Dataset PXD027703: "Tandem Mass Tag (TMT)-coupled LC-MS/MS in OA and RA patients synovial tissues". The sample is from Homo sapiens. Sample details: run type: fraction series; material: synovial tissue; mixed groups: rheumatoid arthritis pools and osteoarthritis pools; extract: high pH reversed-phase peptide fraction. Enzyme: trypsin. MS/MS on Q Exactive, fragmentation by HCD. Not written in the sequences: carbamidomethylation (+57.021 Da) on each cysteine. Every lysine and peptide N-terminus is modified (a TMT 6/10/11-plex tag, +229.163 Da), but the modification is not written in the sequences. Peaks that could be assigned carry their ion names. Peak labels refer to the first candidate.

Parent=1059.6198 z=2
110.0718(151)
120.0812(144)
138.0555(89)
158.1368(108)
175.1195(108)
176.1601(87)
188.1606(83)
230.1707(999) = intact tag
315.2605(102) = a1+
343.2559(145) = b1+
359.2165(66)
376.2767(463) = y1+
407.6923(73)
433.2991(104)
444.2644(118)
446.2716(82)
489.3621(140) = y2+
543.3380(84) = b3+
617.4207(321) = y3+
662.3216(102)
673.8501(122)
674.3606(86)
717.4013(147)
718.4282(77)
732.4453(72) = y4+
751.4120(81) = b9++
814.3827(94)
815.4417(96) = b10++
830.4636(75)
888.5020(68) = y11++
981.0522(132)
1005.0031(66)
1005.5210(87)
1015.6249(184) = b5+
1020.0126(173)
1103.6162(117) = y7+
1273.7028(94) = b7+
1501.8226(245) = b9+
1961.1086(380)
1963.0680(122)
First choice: IAEKDEEIDQLK - low, 50%; or IAEKDEELDQLK - low, 50%